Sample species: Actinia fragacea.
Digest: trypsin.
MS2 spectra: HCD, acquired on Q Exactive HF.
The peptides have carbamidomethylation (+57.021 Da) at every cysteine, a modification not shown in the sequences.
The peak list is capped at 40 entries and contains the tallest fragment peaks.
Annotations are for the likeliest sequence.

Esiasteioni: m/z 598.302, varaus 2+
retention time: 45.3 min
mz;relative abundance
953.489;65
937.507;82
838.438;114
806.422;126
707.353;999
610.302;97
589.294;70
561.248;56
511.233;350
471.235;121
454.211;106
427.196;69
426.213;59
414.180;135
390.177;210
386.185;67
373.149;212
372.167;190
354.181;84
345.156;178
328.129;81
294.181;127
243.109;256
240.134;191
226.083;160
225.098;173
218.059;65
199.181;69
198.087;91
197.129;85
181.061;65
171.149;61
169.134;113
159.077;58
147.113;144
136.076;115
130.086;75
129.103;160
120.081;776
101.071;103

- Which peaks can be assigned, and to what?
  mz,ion
147.113,y1 +K
294.181,y2 +F
454.211,y3 +C
511.233,y4 +G
610.302,y5 +V
707.353,y6 +P
354.181,y6++
806.422,y7 +V
953.489,y8 +F
243.109,b2 +QN
390.177,b3 +F
129.103,y1-H2O
130.086,y1-NH3
225.098,b2-H2O
226.083,b2-NH3
372.167,b3-H2O
373.149,b3-NH3
471.235,b4-H2O
101.071,a1
589.294,precursor-H2O++
169.134,int(VP-CO)
197.129,int(VP)
218.059,int(GC)
414.180,int(PVGC)
561.248,int(PVGCF)
120.081,F immonium

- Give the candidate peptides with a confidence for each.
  {"QNFVPVGCFK": "99%"}

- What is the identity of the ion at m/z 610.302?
  The signal at m/z 610.302 corresponds to y5, namely the last 5 residues (VGCFK), charge 1+.

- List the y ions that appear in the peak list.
  y1, y2, y3, y4, y5, y6, y7 and y8.

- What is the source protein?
  Pancreatic secretory granule membrane major glycoprotein GP2-like (LOC116300795, A0A6P8IFQ9, Actinia tenebrosa), residues 28 to 37.